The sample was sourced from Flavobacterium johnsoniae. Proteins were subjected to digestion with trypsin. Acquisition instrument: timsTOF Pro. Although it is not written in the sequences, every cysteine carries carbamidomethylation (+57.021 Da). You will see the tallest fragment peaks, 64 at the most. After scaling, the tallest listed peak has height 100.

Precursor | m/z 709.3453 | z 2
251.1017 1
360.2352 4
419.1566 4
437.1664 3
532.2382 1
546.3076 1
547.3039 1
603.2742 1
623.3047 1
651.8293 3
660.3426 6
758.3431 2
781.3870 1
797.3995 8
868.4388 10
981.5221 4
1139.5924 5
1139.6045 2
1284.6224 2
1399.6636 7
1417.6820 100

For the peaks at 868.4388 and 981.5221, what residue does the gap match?
Between the peaks lies a gap of 113.0833, matching leucine or isoleucine (L/I), for which the residue mass is 113.0841.

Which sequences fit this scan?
{"DYGTIAHNADGKR": "confident"}

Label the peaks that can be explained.
a2 = 251.1017, y3 = 360.2352, b4-H2O = 419.1566, b4 = 437.1664, b5-H2O = 532.2382, b6-H2O = 603.2742, y12 2+ = 651.8293, y6 = 660.3426, b7 = 758.3431, y7 = 797.3995, y8 = 868.4388, y9 = 981.5221, y11 = 1139.5924, precursor = 1417.6820

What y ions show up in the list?
y3, y6, y7, y8, y9, y11 and y12.